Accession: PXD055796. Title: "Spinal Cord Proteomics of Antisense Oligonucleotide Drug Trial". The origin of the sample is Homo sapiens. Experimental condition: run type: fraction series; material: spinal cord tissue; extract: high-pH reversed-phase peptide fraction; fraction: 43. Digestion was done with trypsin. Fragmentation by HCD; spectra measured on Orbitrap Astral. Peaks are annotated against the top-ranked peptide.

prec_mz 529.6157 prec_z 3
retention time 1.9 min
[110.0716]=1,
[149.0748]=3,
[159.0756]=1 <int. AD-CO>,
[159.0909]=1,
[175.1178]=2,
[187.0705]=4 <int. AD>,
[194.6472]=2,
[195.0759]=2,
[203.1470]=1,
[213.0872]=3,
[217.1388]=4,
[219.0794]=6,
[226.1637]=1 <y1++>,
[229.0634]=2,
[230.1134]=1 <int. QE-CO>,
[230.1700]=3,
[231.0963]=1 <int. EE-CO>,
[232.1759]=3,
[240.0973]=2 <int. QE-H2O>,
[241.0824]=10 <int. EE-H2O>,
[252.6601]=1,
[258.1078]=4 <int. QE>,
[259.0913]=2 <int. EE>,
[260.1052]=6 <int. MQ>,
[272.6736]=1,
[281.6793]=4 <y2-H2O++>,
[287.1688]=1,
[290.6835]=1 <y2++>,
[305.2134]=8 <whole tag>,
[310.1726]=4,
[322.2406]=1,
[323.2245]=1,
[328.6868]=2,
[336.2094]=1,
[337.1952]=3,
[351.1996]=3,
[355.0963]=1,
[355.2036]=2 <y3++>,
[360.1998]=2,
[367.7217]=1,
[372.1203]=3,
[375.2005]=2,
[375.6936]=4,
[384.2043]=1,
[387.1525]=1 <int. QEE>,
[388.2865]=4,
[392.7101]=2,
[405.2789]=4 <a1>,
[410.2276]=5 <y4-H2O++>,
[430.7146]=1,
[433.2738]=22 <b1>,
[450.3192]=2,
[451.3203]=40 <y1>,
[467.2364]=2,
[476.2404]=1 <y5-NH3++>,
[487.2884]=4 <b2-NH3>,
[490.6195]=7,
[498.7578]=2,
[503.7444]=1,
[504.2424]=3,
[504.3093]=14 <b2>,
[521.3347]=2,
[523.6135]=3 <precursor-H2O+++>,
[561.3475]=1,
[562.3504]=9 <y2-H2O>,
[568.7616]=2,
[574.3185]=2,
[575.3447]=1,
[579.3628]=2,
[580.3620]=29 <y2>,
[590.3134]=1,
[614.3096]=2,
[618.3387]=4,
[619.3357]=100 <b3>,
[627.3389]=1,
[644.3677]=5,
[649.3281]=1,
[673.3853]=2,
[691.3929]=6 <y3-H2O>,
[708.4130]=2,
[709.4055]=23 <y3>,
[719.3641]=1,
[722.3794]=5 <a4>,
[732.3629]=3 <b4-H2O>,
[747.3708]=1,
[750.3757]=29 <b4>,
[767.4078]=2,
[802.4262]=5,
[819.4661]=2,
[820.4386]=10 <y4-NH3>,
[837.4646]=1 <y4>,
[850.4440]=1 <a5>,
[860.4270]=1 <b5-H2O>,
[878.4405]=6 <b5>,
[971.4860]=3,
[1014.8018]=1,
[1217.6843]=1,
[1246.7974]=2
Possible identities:
1. [TMTpro]-QADMQEEK[TMTpro] (0.99)
Modifications: a TMTpro tag on the N-terminus and a TMTpro tag on K8; Elemental formula: C54[13C]14H113N13[15N]4O23S; Calculated mass: 1585.8267 Da; Precursor mass error: -0.9 ppm; Matched intensity: 73%; Backbone bonds with an ion: 7 of 7; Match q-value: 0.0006; From protein: Puromycin-sensitive aminopeptidase (NPEPPS, P55786); Position in protein: 769-776; Measured neutral mass: 1585.825 Da; Order not fixed by the main ion series: none